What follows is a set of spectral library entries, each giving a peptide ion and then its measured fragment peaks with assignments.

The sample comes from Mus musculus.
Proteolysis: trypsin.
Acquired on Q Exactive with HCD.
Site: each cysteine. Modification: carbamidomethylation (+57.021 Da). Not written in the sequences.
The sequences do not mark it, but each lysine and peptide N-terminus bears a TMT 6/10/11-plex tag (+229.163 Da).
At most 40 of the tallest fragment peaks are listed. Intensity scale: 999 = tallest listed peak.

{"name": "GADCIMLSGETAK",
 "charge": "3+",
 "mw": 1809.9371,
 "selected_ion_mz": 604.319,
 "mzs": [102.06, 104.05, 116.02, 120.08, 133.04, 136.08, 145.06, 173.15, 187.07, 213.09, 230.17, 248.18, 315.26, 343.25, 376.27, 416.23, 447.31, 473.26, 487.31, 489.36, 490.28, 515.30, 542.28, 548.36, 550.87, 572.38, 574.34, 586.37, 602.37, 614.37, 633.28, 677.40, 718.37, 734.42, 743.41, 746.37, 758.50, 821.46, 849.41, 877.41],
 "intensities": [178, 388, 85, 449, 121, 211, 63, 67, 68, 65, 849, 91, 163, 115, 999, 66, 359, 307, 70, 666, 65, 286, 180, 333, 321, 129, 218, 61, 70, 229, 757, 76, 247, 199, 120, 664, 142, 190, 79, 377],
 "label": ["imm(E)", "imm(M)", "", "", "imm(C(cam))", "", "int SG", "", "int AD", "", "cleaved tag", "", "", "", "y1", "", "y2", "b3", "", "", "", "", "", "y3", "", "", "", "", "", "", "b4", "y4", "a5", "y5", "", "b5", "", "y6", "a6", "b6"]}
Confidence in the match: near certain, 99%